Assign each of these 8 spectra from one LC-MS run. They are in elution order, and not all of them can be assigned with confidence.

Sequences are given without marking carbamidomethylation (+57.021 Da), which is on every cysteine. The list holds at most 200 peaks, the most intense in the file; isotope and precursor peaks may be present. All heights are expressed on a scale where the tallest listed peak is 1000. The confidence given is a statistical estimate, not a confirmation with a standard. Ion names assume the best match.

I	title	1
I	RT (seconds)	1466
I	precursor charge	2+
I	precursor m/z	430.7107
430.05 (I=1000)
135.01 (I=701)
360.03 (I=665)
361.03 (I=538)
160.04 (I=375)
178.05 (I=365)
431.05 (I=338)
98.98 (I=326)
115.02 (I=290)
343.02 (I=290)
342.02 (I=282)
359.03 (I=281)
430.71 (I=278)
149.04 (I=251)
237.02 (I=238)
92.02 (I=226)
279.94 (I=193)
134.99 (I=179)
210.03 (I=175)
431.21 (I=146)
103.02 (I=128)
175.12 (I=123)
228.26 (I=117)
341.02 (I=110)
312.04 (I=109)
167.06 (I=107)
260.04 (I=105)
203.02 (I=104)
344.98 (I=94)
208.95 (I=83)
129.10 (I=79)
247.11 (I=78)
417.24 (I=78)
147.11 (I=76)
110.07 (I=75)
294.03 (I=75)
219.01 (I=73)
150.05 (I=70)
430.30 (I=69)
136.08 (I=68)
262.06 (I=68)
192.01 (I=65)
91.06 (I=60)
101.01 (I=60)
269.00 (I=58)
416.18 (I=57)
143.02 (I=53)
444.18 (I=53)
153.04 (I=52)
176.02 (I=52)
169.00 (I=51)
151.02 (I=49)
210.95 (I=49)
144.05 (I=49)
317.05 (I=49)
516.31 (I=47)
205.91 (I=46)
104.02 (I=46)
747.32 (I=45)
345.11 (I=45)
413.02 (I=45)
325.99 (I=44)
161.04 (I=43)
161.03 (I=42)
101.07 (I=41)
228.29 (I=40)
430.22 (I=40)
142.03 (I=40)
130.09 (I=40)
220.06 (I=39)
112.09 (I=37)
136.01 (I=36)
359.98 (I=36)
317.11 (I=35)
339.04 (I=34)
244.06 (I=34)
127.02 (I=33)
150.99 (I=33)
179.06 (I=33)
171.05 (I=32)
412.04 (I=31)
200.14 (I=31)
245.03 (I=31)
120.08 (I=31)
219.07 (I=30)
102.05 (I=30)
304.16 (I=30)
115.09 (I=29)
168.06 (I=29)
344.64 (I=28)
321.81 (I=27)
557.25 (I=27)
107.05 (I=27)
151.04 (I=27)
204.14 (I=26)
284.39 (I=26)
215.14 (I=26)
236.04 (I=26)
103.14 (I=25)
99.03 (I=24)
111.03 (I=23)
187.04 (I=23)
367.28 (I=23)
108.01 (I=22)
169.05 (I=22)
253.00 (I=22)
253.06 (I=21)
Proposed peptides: none found
Observed mass: 859.407 Da

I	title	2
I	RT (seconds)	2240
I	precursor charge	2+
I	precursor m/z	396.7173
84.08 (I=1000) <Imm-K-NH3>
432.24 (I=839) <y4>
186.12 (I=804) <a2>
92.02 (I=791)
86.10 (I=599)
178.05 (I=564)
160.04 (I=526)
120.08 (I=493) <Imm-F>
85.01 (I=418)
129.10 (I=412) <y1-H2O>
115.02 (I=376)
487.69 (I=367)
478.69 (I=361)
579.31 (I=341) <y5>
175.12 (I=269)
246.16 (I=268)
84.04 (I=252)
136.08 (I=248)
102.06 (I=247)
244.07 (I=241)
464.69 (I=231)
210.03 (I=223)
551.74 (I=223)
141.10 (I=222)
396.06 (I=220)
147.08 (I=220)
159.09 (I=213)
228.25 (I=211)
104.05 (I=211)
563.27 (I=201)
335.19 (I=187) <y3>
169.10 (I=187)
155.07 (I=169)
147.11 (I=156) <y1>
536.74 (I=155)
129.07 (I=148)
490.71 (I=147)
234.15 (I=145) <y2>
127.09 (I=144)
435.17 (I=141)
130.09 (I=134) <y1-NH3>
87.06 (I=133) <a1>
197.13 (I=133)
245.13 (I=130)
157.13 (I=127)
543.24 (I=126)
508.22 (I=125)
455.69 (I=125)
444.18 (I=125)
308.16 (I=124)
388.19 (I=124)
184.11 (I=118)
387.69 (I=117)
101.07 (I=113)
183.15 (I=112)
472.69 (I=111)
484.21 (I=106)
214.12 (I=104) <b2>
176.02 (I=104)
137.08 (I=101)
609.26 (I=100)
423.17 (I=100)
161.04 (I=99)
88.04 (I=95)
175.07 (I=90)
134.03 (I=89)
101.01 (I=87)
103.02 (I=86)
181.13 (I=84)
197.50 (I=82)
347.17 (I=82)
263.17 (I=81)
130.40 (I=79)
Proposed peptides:
1. NVFPTSK (confidence 80%)
2. other (confidence 20%)
Observed mass: 791.420 Da

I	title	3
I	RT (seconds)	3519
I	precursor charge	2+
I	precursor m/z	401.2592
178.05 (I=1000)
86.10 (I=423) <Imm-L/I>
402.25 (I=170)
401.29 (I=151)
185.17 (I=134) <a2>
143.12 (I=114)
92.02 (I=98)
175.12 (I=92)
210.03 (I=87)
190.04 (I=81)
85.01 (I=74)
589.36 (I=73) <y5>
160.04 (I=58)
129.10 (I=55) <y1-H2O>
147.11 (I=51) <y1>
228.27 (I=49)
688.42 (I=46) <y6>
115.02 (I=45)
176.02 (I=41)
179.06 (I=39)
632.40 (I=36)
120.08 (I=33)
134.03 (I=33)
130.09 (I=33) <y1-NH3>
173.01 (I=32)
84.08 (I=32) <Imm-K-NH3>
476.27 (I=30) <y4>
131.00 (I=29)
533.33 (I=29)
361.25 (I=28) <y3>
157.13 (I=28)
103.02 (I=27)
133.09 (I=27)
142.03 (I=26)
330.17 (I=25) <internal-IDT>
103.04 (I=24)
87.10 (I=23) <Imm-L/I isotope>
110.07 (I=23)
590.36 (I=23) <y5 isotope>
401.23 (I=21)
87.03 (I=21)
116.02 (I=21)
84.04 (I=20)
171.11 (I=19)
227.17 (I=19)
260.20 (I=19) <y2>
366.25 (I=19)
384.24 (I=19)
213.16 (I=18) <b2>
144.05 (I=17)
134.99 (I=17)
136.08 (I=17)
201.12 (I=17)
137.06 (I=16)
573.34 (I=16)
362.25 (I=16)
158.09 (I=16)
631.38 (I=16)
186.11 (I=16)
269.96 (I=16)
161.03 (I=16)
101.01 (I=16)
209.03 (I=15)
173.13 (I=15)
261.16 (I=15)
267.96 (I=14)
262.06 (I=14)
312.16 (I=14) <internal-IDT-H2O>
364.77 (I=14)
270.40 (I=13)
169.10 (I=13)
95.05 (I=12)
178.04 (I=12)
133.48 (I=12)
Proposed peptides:
1. IVIDTLK (confidence 95%)
Intensity explained: 26%
Backbone bonds with an ion: 6 of 6
Observed mass: 800.504 Da

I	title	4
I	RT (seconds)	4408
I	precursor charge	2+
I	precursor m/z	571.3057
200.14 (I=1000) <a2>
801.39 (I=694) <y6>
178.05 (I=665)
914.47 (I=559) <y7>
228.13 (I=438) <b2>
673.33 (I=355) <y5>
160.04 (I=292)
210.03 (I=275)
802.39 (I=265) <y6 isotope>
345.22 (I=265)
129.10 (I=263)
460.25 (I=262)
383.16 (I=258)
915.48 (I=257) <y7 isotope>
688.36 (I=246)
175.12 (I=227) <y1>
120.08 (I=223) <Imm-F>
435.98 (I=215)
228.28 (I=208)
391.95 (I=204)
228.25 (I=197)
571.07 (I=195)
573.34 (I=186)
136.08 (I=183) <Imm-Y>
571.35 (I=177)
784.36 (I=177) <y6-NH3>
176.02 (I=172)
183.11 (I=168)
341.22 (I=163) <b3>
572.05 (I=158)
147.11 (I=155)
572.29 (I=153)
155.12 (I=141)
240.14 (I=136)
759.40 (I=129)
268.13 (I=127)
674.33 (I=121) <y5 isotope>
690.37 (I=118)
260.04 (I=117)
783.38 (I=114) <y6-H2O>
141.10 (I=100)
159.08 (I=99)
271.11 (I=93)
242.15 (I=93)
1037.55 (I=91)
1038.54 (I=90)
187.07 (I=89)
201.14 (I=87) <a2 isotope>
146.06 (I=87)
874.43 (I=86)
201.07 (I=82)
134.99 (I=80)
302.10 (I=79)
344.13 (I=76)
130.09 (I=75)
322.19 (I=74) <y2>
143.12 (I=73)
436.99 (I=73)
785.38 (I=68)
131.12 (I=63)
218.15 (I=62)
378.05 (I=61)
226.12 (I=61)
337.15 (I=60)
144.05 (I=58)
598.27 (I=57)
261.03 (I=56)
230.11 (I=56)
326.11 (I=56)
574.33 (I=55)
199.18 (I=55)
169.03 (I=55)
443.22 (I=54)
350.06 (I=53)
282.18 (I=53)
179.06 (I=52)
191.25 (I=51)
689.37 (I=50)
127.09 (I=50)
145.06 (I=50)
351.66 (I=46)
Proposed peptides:
1. NLIQTSYFR (confidence 80%)
2. other (confidence 20%)
Observed mass: 1140.597 Da

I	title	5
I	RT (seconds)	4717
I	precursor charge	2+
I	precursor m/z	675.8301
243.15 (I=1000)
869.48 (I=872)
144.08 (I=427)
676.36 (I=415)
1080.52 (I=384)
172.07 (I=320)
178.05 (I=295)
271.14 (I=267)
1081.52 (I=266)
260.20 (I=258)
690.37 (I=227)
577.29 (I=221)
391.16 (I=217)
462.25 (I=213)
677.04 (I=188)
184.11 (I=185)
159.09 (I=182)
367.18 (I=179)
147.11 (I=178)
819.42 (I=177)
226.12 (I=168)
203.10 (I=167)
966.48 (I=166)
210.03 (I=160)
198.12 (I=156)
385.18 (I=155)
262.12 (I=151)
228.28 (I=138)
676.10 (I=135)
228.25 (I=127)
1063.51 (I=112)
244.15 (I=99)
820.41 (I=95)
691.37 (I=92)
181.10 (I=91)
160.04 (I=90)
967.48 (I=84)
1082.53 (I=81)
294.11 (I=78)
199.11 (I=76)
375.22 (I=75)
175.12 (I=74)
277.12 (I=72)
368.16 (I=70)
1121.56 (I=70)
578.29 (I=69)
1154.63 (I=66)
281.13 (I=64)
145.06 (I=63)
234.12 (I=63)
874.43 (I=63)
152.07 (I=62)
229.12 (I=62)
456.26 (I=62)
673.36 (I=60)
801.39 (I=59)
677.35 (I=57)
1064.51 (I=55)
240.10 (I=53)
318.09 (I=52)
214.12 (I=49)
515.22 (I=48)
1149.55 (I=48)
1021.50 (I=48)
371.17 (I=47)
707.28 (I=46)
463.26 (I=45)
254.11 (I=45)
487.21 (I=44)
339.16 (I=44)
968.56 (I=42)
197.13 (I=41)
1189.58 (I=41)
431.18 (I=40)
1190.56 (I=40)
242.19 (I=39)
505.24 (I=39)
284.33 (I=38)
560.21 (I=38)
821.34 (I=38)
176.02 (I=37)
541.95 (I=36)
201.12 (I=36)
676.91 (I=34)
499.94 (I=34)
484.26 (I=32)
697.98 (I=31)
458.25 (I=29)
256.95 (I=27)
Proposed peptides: no reliable match
Observed mass: 1349.646 Da

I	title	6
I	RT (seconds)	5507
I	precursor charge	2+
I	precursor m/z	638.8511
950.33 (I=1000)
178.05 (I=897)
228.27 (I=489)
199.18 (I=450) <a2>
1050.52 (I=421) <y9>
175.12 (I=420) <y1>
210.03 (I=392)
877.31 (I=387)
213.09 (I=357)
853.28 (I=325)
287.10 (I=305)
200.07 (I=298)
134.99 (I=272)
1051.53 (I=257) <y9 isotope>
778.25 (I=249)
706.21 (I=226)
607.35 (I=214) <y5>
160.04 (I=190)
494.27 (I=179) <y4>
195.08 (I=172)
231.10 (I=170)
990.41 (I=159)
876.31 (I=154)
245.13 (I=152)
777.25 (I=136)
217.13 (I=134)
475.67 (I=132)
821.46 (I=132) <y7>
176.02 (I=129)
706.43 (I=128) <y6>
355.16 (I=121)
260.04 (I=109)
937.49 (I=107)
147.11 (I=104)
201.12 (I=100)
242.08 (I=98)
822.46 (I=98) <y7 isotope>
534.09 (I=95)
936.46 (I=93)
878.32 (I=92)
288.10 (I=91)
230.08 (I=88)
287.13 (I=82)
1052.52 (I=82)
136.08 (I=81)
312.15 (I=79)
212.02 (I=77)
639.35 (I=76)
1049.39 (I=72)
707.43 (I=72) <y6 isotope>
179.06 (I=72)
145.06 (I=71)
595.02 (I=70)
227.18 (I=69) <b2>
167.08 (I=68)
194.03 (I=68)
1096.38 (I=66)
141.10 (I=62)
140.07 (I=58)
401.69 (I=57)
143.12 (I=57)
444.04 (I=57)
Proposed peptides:
1. LLNDDVLAFTR (confidence 95%)
Intensity explained: 21%
Backbone bonds with an ion: 6 of 10
Observed mass: 1275.688 Da

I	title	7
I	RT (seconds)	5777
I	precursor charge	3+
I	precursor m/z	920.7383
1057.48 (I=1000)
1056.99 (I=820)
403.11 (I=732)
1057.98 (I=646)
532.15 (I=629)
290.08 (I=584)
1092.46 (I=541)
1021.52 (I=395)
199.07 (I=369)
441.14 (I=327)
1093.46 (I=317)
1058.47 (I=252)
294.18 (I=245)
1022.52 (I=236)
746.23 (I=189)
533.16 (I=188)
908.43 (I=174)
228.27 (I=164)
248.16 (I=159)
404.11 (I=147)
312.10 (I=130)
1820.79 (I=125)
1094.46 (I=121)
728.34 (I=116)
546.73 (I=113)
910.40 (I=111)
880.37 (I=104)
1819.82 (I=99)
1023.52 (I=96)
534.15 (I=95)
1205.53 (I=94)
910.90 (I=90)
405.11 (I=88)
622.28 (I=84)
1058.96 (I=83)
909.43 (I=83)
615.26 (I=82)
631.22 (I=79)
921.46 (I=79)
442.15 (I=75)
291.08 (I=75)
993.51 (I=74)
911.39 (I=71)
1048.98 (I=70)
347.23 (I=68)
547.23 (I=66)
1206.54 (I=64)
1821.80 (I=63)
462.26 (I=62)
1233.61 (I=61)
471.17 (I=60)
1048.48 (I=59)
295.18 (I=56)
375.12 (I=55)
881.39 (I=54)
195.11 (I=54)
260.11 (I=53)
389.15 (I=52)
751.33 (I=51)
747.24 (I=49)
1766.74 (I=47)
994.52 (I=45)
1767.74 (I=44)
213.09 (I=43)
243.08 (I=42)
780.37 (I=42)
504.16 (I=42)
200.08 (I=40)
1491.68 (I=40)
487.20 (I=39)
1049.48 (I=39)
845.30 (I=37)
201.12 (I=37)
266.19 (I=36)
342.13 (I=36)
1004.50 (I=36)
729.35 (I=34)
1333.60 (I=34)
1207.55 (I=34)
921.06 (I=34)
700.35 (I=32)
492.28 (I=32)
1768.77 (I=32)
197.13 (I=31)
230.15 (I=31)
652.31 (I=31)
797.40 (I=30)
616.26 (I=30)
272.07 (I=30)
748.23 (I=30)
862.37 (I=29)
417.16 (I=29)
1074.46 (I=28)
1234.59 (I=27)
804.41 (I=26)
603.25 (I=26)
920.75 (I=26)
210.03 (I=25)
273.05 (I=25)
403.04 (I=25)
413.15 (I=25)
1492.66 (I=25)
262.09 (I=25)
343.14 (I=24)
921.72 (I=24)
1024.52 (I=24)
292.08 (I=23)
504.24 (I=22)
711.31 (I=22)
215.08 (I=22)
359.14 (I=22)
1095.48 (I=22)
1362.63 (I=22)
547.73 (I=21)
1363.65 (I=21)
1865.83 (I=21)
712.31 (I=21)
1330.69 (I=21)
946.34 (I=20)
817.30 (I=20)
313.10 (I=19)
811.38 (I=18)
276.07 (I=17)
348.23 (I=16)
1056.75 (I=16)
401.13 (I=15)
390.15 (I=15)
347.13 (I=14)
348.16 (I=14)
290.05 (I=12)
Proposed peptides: unassigned
Observed mass: 2759.193 Da

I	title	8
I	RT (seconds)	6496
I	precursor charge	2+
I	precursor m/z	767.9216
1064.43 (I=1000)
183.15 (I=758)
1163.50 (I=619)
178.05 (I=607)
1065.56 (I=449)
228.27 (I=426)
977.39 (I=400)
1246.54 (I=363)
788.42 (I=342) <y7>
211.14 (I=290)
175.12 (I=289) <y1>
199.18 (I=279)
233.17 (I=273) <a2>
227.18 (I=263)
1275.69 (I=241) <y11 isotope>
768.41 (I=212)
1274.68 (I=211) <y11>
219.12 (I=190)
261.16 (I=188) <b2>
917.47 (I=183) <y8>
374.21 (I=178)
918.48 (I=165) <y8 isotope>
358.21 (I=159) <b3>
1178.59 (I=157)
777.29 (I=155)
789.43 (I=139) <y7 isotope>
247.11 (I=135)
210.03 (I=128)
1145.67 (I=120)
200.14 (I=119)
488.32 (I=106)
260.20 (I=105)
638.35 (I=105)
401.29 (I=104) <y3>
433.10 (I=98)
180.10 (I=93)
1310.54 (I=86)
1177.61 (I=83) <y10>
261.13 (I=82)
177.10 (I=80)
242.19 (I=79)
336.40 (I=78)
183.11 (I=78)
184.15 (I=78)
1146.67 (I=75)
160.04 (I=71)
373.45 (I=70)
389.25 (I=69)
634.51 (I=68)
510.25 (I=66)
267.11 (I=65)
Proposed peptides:
1. IFPIFEGTNDILR (confidence 75%)
2. other (confidence 25%)
Observed mass: 1533.829 Da

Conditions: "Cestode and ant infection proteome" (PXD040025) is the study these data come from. The biological material was derived from Temnothorax nylanderi. Proteins were cut into peptides with trypsin. Which instrument and fragmentation? Q Exactive HF and HCD.